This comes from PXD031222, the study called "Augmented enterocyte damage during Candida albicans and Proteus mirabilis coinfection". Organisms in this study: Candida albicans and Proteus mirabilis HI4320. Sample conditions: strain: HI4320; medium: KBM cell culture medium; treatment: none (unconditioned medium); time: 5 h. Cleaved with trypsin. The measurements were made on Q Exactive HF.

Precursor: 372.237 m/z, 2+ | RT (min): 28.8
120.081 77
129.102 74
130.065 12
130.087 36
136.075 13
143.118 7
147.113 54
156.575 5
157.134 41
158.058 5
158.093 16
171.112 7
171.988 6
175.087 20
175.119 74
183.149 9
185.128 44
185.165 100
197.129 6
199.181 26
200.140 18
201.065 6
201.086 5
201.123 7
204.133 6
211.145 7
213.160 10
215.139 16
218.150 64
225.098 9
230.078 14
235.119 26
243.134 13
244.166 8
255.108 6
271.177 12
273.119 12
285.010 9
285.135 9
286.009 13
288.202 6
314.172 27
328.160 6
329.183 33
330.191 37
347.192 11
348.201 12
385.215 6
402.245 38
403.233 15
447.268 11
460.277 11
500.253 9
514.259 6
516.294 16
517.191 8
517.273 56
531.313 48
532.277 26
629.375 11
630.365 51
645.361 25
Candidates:
#1 LVALEAK (strong)
Modified residues: none; Elemental formula: C34H62N8O10; Protein: DNA 3'-5' helicase (PMI2477, B4EWU4); Position in protein: 257-263; Precursor neutral mass: 742.459 Da; Stretches of unproven order: L1-V2
Explained peaks:
- 147.113: y1
- 218.150: y2
- 347.192: y3
- 460.277: y4
- 531.313: y5
- 213.160: b2
- 129.102: y1-H2O
- 130.087: y1-NH3
- 200.140: y2-H2O
- 201.123: y2-NH3
- 329.183: y3-H2O
- 185.165: a2
- 314.172: internal-ALE